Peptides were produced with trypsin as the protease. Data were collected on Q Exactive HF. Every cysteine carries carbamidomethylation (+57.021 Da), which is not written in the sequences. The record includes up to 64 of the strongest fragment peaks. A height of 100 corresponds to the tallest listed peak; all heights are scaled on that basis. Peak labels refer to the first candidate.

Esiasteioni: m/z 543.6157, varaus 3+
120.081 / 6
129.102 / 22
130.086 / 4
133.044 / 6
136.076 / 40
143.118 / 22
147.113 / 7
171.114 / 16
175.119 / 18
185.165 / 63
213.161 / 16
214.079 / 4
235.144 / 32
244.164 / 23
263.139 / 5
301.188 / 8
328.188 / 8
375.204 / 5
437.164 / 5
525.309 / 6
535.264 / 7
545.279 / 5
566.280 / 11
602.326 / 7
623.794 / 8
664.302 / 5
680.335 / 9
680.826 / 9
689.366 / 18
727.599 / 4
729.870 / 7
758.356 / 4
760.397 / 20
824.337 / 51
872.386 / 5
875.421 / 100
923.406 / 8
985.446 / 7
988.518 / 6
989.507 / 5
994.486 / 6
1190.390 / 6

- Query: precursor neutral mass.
  It comes to 1627.825 Da, via (m/z − 1.00728) × 3.

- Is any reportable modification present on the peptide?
  No.

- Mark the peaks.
  129.102 [y1-H2O]; 130.086 [y1-NH3]; 143.118 [a2]; 147.113 [y1]; 171.114 [b2]; 244.164 [y2]; 375.204 [y3]; 566.280 [y10^2]; 623.794 [y11^2]; 680.335 [y12^2]; 729.870 [y13^2]; 994.486 [y9]

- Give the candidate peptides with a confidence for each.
  GLVLDHGGRHPDMPK
Certainty: 99%

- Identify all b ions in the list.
  b2.

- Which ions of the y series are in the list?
  y1, y2, y3, y9, y10, y11, y12 and y13.

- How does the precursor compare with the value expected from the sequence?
  Error in ppm: 0.0 (calculated m/z 543.6157).